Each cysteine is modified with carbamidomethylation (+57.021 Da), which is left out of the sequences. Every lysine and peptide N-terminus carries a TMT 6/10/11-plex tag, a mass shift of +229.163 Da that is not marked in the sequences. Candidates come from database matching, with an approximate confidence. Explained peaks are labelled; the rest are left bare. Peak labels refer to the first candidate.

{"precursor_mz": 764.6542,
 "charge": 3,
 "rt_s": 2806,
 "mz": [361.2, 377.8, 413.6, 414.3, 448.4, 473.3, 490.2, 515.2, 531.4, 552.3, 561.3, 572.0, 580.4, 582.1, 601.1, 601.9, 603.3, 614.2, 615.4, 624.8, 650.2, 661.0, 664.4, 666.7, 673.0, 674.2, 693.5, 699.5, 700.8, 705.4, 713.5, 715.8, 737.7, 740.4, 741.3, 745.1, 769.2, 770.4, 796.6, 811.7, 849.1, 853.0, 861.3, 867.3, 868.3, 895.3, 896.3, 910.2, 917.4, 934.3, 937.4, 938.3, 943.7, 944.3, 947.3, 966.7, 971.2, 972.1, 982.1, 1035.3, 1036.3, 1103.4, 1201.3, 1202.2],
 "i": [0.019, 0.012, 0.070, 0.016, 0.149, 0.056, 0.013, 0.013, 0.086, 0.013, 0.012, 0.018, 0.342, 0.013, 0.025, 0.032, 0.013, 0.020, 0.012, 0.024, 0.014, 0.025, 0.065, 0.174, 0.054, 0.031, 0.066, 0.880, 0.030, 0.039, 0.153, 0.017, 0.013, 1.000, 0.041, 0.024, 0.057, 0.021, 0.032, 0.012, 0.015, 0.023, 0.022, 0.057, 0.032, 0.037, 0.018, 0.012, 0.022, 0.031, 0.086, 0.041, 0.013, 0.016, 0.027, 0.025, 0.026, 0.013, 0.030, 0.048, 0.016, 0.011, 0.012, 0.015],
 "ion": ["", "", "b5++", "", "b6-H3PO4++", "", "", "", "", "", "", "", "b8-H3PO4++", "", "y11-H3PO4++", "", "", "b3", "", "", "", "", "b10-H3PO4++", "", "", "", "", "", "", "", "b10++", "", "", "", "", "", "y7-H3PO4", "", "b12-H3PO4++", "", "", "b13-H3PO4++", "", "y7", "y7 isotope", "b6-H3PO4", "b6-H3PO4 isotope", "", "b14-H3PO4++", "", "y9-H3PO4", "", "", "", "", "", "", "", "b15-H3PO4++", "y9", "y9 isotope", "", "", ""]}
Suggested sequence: ERVPDS(ph)PS(ph)PAPS(ph)LEEGR
Posterior probability: 98%
Molecular formula: C84[13C]4H146N24[15N]O40P3
Calculated mass: 2290.9476 Da
Mass error: -3.0 ppm
Explained intensity: 29%
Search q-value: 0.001
Organism: Homo sapiens
Order not shown by the fragments: E1-V3, P4-D5, S6-S8, P9-A10, P11-R17

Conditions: The biological material was derived from Homo sapiens. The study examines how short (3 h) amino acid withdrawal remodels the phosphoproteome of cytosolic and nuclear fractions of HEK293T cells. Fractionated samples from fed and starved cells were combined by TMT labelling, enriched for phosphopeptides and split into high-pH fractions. Conditions of this sample: strain: HEK293T; material: cells; extract: phosphopeptide enrichment (Fe-NTA); fraction: 1. The sample was digested using trypsin. Tandem mass spectra were obtained on Orbitrap Fusion Lumos by means of CID fragmentation. Fragments were measured at unit resolution, so match them within 0.5 m/z.